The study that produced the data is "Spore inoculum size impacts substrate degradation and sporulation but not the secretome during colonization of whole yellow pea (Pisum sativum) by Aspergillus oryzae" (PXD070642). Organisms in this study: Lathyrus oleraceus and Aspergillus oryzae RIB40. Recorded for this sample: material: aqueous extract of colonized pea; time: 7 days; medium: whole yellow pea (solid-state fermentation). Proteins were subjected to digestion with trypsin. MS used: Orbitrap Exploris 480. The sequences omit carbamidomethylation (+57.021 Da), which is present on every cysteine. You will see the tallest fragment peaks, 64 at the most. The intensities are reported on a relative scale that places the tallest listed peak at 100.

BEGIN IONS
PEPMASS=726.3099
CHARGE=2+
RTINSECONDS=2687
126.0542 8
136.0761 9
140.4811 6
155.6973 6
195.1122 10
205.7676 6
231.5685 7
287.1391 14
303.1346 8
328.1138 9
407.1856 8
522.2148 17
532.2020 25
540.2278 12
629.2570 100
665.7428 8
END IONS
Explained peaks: none made
Candidates: unknown